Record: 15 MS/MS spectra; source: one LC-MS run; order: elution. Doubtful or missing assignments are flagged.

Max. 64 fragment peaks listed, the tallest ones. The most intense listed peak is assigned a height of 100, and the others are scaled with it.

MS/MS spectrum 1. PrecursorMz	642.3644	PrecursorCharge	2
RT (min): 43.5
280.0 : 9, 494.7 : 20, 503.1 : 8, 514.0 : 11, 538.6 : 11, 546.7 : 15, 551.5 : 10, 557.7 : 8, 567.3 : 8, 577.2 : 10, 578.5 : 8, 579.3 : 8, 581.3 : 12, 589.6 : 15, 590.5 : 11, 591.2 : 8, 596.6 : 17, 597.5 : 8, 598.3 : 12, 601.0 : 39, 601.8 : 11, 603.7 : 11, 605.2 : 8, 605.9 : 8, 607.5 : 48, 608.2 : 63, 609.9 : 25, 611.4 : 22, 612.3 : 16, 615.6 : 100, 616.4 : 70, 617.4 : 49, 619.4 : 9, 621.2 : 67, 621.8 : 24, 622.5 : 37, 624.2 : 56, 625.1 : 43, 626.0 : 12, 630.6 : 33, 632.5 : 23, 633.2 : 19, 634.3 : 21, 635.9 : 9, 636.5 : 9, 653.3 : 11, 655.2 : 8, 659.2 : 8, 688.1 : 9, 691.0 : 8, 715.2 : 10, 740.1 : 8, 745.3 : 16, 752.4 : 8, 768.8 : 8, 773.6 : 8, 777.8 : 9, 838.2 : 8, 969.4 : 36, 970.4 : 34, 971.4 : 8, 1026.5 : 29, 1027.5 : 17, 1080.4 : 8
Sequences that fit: no peptide assigned

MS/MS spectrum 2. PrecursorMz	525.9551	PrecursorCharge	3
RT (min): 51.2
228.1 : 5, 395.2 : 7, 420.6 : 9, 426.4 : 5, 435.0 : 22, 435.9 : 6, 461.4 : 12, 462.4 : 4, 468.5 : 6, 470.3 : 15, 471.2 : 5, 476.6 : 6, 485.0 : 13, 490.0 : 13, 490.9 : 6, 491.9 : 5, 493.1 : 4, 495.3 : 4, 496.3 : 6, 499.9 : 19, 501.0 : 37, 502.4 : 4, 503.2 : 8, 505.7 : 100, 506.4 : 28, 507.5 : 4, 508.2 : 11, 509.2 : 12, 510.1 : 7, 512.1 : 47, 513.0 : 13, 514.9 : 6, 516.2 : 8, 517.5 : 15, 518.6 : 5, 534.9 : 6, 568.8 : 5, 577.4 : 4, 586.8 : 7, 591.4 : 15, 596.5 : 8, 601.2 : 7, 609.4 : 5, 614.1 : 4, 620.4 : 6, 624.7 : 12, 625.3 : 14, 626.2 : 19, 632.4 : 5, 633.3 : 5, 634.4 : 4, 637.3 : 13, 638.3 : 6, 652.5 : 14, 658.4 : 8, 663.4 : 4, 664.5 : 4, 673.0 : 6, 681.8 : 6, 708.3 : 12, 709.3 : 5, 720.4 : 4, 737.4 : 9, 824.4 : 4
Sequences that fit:
- [+57.0215]-KELVNNLAEIYGR (prob. 0.60)
Annotation: {"y3": 395.2, "b7++": 435.0, "b8-H2O++": 461.4, "b8++": 470.3, "y4": 508.2, "b4-H2O": 509.2, "b9++": 534.9, "b10++": 591.4, "y5": 637.3, "y5 isotope": 638.3, "b11++": 673.0, "y6": 708.3, "y6 isotope": 709.3, "b6-H2O": 737.4}

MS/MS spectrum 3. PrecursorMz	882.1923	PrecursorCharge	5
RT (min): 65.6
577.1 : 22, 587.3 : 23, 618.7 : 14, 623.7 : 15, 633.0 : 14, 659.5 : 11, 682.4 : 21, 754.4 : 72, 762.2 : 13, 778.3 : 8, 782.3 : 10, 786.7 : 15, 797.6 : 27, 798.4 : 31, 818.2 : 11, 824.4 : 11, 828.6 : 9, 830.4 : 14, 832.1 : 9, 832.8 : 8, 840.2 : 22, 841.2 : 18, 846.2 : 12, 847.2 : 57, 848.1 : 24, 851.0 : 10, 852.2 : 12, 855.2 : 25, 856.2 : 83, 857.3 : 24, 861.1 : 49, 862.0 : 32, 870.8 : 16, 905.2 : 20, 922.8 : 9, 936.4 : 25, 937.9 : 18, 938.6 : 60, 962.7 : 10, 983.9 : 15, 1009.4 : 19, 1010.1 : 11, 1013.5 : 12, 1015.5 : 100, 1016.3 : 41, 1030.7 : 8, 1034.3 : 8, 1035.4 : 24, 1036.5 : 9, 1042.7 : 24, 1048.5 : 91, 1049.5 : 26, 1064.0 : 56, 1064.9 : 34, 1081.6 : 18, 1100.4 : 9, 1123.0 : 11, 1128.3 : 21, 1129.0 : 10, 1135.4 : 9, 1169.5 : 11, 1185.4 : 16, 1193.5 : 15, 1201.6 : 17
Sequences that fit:
- AYHPQC[+57.0215]FTC[+57.0215]VVC[+57.0215]AC[+57.0215]PLEGTSFIVDQANQPHC[+57.0215]VPDYHK selected as M+1 (prob. 0.40)
- AYHPQC[+57.0215]FTC[+57.0215]VVC[+57.0215]AC[+57.0215]PLEGTSFIVDQAN[+0.9840]QPHC[+57.0215]VPDYHK (prob. 0.10)
Annotation (first sequence): {"b10++": 633.0, "b11++": 682.4, "y26+++": 1015.5, "y17++": 1034.3, "y27+++": 1048.5}

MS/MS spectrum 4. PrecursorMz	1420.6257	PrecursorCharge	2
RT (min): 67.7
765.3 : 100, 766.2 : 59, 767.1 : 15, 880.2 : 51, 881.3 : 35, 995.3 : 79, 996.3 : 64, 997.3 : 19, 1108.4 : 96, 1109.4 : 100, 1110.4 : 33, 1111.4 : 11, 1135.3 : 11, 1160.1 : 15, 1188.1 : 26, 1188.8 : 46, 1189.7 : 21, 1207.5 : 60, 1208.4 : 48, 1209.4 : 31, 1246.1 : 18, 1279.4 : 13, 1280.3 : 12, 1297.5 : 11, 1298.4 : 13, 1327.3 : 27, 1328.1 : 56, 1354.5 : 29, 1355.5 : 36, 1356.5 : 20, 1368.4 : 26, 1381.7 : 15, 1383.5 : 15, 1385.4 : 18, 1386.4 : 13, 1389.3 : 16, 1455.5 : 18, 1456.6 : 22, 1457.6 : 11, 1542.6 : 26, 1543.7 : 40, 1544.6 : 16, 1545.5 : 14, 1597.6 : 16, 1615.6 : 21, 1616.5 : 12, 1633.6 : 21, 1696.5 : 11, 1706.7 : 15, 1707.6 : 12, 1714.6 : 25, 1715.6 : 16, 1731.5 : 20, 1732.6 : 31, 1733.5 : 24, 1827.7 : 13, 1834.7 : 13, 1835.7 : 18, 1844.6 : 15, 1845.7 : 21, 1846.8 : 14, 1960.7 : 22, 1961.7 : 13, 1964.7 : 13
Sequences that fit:
- SVYDGPEQ[+0.9840]EEYSTFVIDDPQETYK (prob. 0.30)
Annotation: {"y6": 765.3, "y6 isotope": 766.2, "y7": 880.2, "y7 isotope": 881.3, "y8": 995.3, "y8 isotope": 996.3, "y9": 1108.4, "b10": 1135.3, "y19++": 1160.1, "y20++": 1188.8, "y10": 1207.5, "y10 isotope": 1208.4, "y21++": 1246.1, "b11": 1298.4, "y11": 1354.5, "b12-NH3": 1368.4, "b12": 1385.4, "b12 isotope": 1386.4, "y12": 1455.5, "y13": 1542.6, "b14-H2O": 1615.6, "b14": 1633.6, "b15-H2O": 1714.6, "b15-H2O isotope": 1715.6, "b15": 1732.6, "b15 isotope": 1733.5, "b16-H2O": 1827.7, "y15": 1834.7, "y15 isotope": 1835.7, "b16": 1845.7, "b16 isotope": 1846.8, "b17": 1960.7, "b17 isotope": 1961.7}

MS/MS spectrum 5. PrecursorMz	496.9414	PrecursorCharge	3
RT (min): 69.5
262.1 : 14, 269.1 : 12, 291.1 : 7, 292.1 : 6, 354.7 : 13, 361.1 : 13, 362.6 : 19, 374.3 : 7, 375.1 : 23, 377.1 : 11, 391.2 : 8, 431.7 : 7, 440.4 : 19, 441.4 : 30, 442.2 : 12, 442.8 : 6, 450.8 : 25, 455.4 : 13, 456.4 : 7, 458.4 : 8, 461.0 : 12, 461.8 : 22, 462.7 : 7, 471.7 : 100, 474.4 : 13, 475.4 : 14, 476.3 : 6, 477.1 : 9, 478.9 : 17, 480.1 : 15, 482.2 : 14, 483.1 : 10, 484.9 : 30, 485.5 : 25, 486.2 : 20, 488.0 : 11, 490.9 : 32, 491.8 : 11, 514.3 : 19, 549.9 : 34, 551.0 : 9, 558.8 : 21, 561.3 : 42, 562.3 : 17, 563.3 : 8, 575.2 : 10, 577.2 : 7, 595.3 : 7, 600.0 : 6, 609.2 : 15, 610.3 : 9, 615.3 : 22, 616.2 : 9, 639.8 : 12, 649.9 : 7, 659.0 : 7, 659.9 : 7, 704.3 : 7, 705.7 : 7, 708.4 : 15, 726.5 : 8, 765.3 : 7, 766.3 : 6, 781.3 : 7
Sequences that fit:
- YKGIFN[+0.9840]GFSITLK (prob. 0.90)
Calculated mass: 1487.8024 Da
Annotation: {"y6++": 354.7, "y3": 361.1, "b6++": 362.6, "b7++": 391.2, "y4": 474.4, "precursor-H2O+++": 490.9, "y9++": 514.3, "y5": 561.3, "y5 isotope": 562.3, "b5": 609.2, "b11++": 615.3, "y6": 708.4, "y7": 765.3, "b7": 781.3}

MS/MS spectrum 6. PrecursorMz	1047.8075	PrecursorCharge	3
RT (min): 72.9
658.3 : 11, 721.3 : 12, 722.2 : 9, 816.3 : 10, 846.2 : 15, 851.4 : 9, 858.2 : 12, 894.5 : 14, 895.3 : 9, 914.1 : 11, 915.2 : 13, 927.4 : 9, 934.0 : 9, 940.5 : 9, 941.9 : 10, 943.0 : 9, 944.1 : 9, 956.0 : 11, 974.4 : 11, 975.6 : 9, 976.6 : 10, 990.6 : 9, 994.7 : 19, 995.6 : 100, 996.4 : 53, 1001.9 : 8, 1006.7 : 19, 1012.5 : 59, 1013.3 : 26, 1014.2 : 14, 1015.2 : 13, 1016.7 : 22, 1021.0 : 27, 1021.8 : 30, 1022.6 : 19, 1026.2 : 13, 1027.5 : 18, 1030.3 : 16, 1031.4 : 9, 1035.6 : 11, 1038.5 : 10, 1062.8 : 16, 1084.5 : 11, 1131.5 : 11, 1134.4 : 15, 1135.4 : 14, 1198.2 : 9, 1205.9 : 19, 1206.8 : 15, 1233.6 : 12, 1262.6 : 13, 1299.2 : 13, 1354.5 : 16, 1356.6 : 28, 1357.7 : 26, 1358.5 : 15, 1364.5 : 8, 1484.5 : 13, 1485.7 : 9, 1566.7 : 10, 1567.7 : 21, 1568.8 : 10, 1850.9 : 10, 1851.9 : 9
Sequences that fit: no confident match

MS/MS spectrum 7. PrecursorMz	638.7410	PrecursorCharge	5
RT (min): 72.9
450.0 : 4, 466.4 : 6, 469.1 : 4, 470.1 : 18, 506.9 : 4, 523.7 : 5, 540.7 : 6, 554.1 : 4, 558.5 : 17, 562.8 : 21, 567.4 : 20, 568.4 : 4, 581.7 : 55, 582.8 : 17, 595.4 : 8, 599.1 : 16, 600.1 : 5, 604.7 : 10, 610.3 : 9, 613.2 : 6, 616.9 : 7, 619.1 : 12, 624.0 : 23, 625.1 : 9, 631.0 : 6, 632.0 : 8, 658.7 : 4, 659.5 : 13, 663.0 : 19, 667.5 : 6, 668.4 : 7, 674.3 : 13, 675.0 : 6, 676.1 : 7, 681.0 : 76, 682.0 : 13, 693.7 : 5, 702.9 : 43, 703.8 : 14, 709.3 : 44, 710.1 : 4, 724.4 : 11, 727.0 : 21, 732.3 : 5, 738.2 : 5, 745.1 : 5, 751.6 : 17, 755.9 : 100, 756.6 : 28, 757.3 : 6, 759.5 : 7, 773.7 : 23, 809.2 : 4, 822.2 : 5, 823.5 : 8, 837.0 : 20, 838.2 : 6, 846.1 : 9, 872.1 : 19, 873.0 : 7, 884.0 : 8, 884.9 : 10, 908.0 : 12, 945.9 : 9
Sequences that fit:
- VADALANAAGHLDDLPGALSALSDLHAH[+57.0215]KLR (prob. 0.45)
- VADALANAAGHLDDLPGALSALSDLH[+57.0215]AHKLR (prob. 0.10)
- VADALANAAGHLDDLPGALSALSDLHAHK[+57.0215]LR (prob. 0.10)
Annotation (first sequence): {"b5": 470.1, "y9++": 567.4, "y16+++": 581.7, "y4": 610.3, "y10++": 624.0, "y12++": 702.9, "b8-NH3": 709.3, "b8-NH3 isotope": 710.1, "b15++": 724.4, "y15++": 823.5, "b18++": 837.0, "y16++": 872.1}

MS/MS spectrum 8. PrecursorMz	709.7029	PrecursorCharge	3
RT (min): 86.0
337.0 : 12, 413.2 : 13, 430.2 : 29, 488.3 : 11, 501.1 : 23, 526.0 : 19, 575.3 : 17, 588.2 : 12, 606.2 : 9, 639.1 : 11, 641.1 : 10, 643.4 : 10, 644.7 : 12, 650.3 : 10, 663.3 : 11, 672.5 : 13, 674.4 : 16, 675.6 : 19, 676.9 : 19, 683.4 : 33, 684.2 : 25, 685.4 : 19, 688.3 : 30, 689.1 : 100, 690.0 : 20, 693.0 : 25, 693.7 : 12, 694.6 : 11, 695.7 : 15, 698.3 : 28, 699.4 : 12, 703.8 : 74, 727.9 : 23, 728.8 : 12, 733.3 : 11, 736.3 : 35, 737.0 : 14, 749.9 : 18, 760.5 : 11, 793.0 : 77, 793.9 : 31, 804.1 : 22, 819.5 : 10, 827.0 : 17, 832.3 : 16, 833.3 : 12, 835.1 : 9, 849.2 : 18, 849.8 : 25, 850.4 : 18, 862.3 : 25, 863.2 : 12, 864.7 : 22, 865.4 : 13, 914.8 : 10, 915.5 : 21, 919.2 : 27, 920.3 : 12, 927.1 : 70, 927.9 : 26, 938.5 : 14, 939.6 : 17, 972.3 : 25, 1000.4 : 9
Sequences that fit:
- QGLMLLQM[+57.0215]LSDLHVQESK (prob. 0.20)
- QGLMLLQMLSDLH[+57.0215]VQESK (prob. 0.05)
- QGLMLLQMLSD[+57.0215]LHVQESK (prob. 0.05)
Annotation (first sequence): {"b4-NH3": 413.2, "b4": 430.2, "y11++": 672.5, "precursor-H2O+++": 703.8, "y12++": 736.3, "y13++": 793.0, "y8-NH3 or b16-H2O++": 938.5, "b8": 972.3}

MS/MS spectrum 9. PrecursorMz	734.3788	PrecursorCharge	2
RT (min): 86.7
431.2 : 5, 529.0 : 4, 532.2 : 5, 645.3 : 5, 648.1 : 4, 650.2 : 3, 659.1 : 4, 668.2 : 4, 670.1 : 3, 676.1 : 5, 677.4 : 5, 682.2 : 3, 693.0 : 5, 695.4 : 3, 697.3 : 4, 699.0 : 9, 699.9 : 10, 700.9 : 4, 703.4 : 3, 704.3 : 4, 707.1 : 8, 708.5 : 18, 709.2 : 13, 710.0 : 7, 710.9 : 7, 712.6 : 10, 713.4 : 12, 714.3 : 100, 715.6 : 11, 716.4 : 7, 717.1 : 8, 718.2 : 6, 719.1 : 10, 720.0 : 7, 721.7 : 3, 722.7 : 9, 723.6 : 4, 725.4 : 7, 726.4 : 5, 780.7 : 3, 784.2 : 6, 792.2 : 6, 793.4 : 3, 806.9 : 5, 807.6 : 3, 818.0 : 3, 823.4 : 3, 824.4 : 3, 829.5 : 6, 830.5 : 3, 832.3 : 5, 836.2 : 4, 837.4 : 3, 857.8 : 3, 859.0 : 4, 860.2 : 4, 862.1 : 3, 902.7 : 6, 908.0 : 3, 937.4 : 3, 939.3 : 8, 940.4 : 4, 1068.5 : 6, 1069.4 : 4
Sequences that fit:
- [+57.0215]-DNLEFFLTNLGK (prob. 0.35)
Annotation: {"b4": 529.0, "y5": 532.2, "y6": 645.3, "b5-NH3": 659.1, "b5": 676.1, "y8": 939.3, "y8 isotope": 940.4, "y9": 1068.5, "y9 isotope": 1069.4}

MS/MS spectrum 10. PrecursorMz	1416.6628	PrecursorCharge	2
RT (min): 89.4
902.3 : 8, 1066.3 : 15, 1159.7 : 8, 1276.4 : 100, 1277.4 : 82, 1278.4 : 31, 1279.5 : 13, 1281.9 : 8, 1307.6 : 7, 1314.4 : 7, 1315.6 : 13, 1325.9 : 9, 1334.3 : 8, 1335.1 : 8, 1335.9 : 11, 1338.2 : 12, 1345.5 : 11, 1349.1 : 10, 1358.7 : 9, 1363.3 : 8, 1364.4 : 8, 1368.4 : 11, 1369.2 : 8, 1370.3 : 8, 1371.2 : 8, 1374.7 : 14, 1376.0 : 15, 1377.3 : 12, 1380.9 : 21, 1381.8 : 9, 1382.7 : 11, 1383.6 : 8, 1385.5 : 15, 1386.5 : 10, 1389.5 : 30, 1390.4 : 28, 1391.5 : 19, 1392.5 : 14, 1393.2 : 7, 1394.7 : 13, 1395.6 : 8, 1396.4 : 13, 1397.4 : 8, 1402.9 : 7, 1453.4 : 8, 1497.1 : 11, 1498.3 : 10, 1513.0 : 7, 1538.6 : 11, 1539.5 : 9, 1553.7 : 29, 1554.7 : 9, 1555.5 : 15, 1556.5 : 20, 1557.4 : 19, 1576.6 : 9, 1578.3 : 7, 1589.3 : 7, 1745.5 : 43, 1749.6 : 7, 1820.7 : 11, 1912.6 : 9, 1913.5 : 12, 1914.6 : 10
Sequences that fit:
- QLGESFSGIYC[+57.0215]SLLPLGC[+57.0215]WSADSQR selected as M+1 (prob. 0.85)
Calculated mass: 2830.3055 Da
Annotation: {"b9-NH3": 902.3, "y9": 1066.3, "y11": 1276.4, "y11 isotope": 1277.4, "y12": 1389.5, "y12 isotope": 1390.4, "b14-NH3": 1538.6, "b14-NH3 isotope": 1539.5, "b14": 1555.5, "y15": 1749.6, "y16": 1912.6, "y16 isotope": 1913.5}

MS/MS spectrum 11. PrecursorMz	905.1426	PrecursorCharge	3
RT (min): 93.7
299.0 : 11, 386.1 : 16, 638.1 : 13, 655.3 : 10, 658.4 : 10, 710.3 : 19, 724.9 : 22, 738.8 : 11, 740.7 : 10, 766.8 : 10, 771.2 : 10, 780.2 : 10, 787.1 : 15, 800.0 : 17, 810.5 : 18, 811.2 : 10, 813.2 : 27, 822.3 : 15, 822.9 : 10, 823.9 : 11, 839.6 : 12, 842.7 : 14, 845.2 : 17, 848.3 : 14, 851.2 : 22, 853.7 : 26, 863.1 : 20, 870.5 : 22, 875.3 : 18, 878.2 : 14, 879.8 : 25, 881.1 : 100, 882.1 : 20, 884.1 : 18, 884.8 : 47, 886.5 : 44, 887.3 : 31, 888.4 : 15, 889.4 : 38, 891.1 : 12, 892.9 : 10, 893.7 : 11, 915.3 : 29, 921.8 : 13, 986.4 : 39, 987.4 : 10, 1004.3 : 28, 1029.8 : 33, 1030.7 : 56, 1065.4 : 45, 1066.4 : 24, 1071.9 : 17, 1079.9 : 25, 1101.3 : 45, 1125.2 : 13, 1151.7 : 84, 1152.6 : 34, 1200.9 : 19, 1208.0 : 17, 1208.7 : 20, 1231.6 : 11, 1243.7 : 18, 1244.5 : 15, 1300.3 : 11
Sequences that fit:
- INALTAASEAAC[+57.0215]LIVSVD[+57.0215]ETIKNPR (prob. 0.30)
- INALTAASEAAC[+57.0215]LIVSVDE[+57.0215]TIKNPR (prob. 0.20)
- INALTAASEAAC[+57.0215]LIVSVDETIK[+57.0215]NPR (prob. 0.15)
Annotation (first sequence): {"b3": 299.0, "y3": 386.1, "b7": 655.3, "y6-H2O": 710.3, "y13++": 771.2, "y14++": 851.2, "y15++": 886.5, "y17++": 986.4, "y8 or y18++": 1029.8, "y19++": 1065.4, "y20++": 1101.3, "y21++": 1151.7, "y23++": 1243.7}

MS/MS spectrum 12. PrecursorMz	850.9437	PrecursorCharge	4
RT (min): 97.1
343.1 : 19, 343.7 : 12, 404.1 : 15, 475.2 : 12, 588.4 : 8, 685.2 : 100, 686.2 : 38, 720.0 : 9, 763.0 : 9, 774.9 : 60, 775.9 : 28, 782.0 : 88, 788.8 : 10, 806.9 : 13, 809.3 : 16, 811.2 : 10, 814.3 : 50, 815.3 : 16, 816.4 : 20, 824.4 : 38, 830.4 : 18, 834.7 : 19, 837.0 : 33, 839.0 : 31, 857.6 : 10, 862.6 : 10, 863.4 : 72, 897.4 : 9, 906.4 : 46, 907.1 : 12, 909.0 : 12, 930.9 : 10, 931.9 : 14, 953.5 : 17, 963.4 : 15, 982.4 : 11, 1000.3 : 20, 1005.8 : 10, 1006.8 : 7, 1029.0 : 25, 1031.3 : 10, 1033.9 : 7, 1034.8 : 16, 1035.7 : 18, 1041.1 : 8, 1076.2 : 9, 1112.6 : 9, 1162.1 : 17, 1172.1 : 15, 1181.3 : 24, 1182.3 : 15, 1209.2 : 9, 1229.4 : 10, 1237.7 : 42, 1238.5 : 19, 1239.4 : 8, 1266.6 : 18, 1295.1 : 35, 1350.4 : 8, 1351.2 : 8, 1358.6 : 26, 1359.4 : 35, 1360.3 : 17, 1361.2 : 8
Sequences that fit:
- EGISQEALH[+57.0215]TQMLTAVQEISHLIEPLASAAR (prob. 0.25)
- EGISQEALHTQM[+57.0215]LTAVQEISHLIEPLASAAR (prob. 0.10)
- [+57.0215]-EGISQEALHTQMLTAVQEISHLIEPLASAAR (prob. 0.10)
- EGISQEALHTQMLTAVQEISH[+57.0215]LIEPLASAAR (prob. 0.10)
Annotation (first sequence): {"y4": 404.1, "y5": 475.2, "y6": 588.4, "y7": 685.2, "y7 isotope": 686.2, "y8": 814.3, "y8 isotope": 815.3, "b15++": 834.7, "b23+++": 863.4, "b24+++": 906.4, "y18++": 953.5, "y27+++": 1005.8, "y28+++": 1034.8, "b20++": 1112.6, "b21-H2O++": 1172.1, "b21++ or y22-H2O++": 1181.3, "b22++": 1237.7, "b24++": 1358.6}

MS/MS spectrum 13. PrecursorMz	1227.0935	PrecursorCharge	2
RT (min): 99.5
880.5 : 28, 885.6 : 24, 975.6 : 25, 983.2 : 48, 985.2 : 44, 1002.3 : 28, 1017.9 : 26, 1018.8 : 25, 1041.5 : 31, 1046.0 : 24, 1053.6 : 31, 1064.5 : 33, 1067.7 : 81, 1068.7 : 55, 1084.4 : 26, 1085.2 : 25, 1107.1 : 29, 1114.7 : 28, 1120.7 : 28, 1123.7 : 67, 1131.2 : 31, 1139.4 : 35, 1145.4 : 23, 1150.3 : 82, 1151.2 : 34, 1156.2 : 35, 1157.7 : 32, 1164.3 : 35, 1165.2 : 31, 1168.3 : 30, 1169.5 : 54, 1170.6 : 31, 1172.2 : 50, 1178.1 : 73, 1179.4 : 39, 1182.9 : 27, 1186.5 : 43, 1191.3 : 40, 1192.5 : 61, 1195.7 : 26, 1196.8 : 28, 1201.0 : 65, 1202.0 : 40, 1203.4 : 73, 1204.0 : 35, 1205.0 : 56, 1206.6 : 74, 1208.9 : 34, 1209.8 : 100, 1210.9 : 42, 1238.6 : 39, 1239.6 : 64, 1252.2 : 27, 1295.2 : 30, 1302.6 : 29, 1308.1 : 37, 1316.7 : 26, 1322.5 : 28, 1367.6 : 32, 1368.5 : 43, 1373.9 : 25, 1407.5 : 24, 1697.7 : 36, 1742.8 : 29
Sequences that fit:
- [+57.0215]-GQEDGDVGDGVEGPVQEVLDLLR (prob. 0.35)
Annotation: {"y20++": 1041.5, "y11": 1238.6, "y12": 1367.6}

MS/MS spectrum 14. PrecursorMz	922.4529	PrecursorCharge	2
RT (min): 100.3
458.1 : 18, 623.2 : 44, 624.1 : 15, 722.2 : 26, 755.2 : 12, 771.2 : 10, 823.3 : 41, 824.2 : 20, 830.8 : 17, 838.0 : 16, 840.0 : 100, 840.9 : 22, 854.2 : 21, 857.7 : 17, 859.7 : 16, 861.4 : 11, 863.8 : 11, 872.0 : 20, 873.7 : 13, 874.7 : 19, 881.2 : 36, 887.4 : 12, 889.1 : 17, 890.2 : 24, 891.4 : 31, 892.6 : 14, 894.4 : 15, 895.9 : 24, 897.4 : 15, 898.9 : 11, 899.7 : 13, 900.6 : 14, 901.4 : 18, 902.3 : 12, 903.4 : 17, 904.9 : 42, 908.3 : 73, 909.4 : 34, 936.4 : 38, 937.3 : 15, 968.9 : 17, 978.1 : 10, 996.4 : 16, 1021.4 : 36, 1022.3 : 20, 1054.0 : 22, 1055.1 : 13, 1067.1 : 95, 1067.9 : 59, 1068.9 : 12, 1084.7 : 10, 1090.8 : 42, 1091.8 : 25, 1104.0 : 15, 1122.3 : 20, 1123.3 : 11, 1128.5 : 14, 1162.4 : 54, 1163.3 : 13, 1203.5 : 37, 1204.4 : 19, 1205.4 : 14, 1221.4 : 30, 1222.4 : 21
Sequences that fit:
- YDQATDTILTVTENIF (prob. 0.80)
Annotation: {"y5": 623.2, "y5 isotope": 624.1, "y6": 722.2, "y7": 823.3, "y7 isotope": 824.2, "b8-H2O": 890.2, "b8": 908.3, "b8 isotope": 909.4, "y8": 936.4, "y8 isotope": 937.3, "b9": 1021.4, "b9 isotope": 1022.3, "b11-H2O": 1203.5, "b11": 1221.4, "b11 isotope": 1222.4}

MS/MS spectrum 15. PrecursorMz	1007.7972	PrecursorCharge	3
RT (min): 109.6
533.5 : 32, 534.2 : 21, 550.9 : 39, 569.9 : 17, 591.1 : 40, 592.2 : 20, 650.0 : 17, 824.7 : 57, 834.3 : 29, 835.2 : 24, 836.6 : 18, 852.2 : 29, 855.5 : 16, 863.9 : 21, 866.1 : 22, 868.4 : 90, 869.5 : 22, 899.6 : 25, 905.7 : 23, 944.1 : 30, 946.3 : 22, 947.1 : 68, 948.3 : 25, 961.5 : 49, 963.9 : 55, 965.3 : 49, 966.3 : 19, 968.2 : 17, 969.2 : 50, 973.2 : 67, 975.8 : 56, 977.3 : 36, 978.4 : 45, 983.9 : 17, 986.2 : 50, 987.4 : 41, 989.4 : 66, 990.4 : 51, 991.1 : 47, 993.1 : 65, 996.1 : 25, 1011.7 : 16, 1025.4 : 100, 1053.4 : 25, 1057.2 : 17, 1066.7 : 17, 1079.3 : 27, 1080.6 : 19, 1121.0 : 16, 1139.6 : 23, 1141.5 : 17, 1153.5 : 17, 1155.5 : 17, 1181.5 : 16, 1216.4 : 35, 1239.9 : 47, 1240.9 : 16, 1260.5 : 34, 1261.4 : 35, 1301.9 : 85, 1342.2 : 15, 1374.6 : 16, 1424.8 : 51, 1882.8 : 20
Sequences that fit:
- [+57.0215]-YDQATDTILTVTENIFSSMGDAGEMVR (prob. 0.35)
Annotation: {"y4": 534.2, "y5": 591.1, "y5 isotope": 592.2, "y8": 834.3, "b7": 852.2, "b15++": 868.4, "b8-NH3 or y9-NH3": 948.3, "y9 or b8": 965.3, "y11": 1139.6, "b22++": 1216.4, "b11-H2O": 1260.5, "b11-NH3": 1261.4, "b25++": 1374.6, "b16": 1882.8}

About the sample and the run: Protein cleavage by trypsin. Precursors were fragmented using CID. Expect fragment mass errors of up to 0.5 m/z.